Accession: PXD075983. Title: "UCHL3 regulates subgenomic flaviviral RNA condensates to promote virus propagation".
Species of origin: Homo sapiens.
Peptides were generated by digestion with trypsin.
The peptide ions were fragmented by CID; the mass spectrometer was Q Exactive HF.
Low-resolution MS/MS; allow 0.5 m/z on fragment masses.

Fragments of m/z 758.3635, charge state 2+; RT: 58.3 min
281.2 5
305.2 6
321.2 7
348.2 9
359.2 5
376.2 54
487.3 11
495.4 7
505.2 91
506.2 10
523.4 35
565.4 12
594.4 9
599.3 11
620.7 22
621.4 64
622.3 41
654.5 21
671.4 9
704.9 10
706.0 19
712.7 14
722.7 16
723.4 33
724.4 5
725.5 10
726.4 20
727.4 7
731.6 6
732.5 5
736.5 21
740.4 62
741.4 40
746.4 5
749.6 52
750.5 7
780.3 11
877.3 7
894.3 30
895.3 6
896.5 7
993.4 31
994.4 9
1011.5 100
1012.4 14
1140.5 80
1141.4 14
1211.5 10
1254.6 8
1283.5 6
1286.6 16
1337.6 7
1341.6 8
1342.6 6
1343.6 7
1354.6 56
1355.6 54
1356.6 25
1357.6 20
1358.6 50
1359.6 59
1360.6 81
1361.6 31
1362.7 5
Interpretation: (+304.21)-AFVNC(+57.02)DENSR - 0.99
Monoisotopic mass: 1514.7108 Da; Mass error: +1.1 ppm; Bond coverage: 8 of 9; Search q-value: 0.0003; Source protein: Polymeric immunoglobulin receptor (PIGR, P01833); Location: 516-525; Protein's organism: Homo sapiens; Measured neutral mass: 1514.712 Da
Annotated peaks:
281.2 5 unassigned
305.2 6 unassigned
321.2 7 unassigned
348.2 9 a1+
359.2 5 y3-NH3+
376.2 54 b1+ or y3+
487.3 11 y4-H2O+
495.4 7 a2+
505.2 91 y4+
506.2 10 y4+ 13C
523.4 35 b2+
565.4 12 unassigned
594.4 9 a3+
599.3 11 unassigned
620.7 22 unassigned
621.4 64 unassigned
622.3 41 unassigned
654.5 21 unassigned
671.4 9 unassigned
704.9 10 unassigned
706.0 19 unassigned
712.7 14 unassigned
722.7 16 unassigned
723.4 33 unassigned
724.4 5 unassigned
725.5 10 unassigned
726.4 20 unassigned
727.4 7 unassigned
731.6 6 unassigned
732.5 5 unassigned
736.5 21 b4+
740.4 62 unassigned
741.4 40 unassigned
746.4 5 unassigned
749.6 52 prec-H2O++
750.5 7 unassigned
780.3 11 y6+
877.3 7 y7-NH3+
894.3 30 y7+
895.3 6 y7+ 13C
896.5 7 b5+
993.4 31 y8+
994.4 9 unassigned
1011.5 100 b6+
1012.4 14 b6+ 13C
1140.5 80 y9+
1141.4 14 y9+ 13C
1211.5 10 unassigned
1254.6 8 b8+
1283.5 6 unassigned
1286.6 16 unassigned
1337.6 7 unassigned
1341.6 8 b9+
1342.6 6 b9+ 13C
1343.6 7 unassigned
1354.6 56 unassigned
1355.6 54 unassigned
1356.6 25 unassigned
1357.6 20 unassigned
1358.6 50 unassigned
1359.6 59 unassigned
1360.6 81 unassigned
1361.6 31 unassigned
1362.7 5 unassigned